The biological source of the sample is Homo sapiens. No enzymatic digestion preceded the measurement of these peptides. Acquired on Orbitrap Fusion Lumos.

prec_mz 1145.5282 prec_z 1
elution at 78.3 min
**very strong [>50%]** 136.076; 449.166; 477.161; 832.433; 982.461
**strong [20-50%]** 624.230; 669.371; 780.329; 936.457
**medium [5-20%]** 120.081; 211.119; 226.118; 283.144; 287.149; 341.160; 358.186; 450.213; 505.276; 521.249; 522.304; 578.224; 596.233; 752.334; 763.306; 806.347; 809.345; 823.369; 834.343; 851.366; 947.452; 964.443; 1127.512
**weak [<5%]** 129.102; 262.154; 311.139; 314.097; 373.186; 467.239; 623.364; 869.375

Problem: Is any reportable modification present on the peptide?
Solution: The answer is yes: cyclisation to pyroglutamate on the N-terminus.

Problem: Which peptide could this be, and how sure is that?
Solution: {"(pyro)-QSDYFRALY": 0.99}

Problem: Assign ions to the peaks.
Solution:
- 120.081: Imm-F
- 136.076: Imm-Y
- 283.144: internal YF-CO
- 311.139: internal YF
- 314.097: b3
- 449.166: a4
- 467.239: internal YFR
- 477.161: b4
- 505.276: y4-NH3
- 522.304: y4
- 596.233: a5
- 624.230: b5
- 669.371: y5
- 752.334: a6
- 763.306: b6-NH3
- 780.329: b6
- 823.369: a7
- 832.433: y6
- 834.343: b7-NH3
- 851.366: b7
- 936.457: a8
- 947.452: y7
- 964.443: b8
- 1127.512: p-H2O

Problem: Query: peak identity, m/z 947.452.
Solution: The peak at m/z 947.452 is y7: the last 7 residues (DYFRALY), charge 1+.

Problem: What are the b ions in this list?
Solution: b3, b4, b5, b6, b7 and b8.

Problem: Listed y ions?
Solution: y4, y5, y6 and y7.